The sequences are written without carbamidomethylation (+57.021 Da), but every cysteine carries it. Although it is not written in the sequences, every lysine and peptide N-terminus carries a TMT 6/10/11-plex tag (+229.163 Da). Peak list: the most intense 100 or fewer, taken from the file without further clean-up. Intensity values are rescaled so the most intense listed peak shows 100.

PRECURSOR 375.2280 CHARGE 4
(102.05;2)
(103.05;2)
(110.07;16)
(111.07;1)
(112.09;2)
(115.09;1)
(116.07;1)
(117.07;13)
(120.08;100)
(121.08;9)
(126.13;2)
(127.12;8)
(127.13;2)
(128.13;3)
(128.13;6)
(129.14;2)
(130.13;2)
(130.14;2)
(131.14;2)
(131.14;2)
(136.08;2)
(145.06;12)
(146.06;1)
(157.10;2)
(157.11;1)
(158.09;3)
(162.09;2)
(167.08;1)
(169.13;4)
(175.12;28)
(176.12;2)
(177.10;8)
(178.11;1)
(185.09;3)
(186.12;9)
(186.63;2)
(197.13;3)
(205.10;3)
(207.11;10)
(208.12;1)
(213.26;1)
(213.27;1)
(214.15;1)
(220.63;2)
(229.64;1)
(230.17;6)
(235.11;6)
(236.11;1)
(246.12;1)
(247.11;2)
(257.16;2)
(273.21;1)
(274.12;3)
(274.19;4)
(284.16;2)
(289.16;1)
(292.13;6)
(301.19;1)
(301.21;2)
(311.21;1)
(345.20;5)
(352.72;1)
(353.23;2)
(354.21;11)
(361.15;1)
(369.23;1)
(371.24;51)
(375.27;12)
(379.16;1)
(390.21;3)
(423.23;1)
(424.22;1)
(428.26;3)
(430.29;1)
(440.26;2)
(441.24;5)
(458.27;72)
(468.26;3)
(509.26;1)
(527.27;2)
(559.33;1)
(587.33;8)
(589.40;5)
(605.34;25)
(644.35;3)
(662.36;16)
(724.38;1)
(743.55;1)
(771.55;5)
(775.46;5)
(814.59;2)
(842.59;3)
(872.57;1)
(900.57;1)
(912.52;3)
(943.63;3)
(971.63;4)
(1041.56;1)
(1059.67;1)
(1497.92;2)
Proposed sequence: ALKAEHTNR
How sure: probable, 90%
Molecular formula: C59[13C]8H114N18[15N]2O18
Precursor error: -0.0 ppm
Explained intensity: 21%
Measured neutral mass: 1496.883 Da
Order not fixed by the main ion series: L2-K3
Peak labels: 102.05 is Imm-E, 110.07 is Imm-H, 111.07 is Imm-H isotope, 112.09 is Imm-R-NH3, 126.13 is tag reporter, 127.12 is tag reporter, 127.13 is tag reporter, 128.13 is tag reporter, 128.13 is tag reporter, 129.14 is tag reporter, 130.13 is tag reporter, 130.14 is tag reporter, 131.14 is tag reporter, 131.14 is tag reporter, 157.11 is y1-H2O, 158.09 is y1-NH3, 175.12 is y1, 176.12 is y1 isotope, 230.17 is intact tag, 273.21 is a1, 289.16 is y2, 301.21 is b1, 390.21 is y3, 509.26 is y4-H2O, 527.27 is y4, 743.55 is a3, 771.55 is b3, 814.59 is a4, 842.59 is b4, 943.63 is a5, 971.63 is b5

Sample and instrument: The specimen is from Homo sapiens. Sample details: material: esophageal biopsy; multiplexed: Barrett's esophagus, paired adjacent normal and non-Barrett's control biopsies. Protein digestion was performed with trypsin. Measured on Q Exactive HF-X. The peak lists were processed by MaxQuant, which moves fragments of known charge to their 1+ m/z.